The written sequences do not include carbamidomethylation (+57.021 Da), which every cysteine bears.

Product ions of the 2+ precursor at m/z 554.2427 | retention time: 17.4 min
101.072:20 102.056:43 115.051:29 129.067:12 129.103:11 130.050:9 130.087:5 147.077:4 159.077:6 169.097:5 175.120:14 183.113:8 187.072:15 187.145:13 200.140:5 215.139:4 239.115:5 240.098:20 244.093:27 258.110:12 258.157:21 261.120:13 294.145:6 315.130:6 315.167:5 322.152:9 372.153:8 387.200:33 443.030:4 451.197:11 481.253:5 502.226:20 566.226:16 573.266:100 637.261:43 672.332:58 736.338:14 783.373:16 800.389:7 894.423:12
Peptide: GGEQVADEM(ox)R (99%)
Modifications: oxidation on M9
Molecular formula: C42H70N14O19S
Monoisotopic mass: 1106.4662 Da
Error: +4.2 ppm
Matched intensity: 71%
Bonds covered: 8 of 9
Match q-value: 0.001
Order not fixed by the main ion series: none
Fragment matches: 101.072: immonium Q | 102.056: immonium E | 115.051: b2 | 175.120: y1 | 244.093: b3 | 258.157: y2-CH4SO | 315.130: internal-GEQ | 322.152: y2 | 372.153: b4 | 387.200: y3-CH4SO | 451.197: y3 | 502.226: y4-CH4SO | 566.226: y4 | 573.266: y5-CH4SO | 637.261: y5 | 672.332: y6-CH4SO | 736.338: y6 | 800.389: y7-CH4SO

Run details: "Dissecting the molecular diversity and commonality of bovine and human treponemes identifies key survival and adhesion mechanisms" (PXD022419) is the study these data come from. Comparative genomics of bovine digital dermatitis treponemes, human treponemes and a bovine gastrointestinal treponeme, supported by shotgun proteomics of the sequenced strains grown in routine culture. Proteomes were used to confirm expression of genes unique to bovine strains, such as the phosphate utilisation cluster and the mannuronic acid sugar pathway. Sample conditions: organism: Treponema sp. T19; material: cell pellet. Proteins were cut into peptides with trypsin. MS instrument: Q Exactive.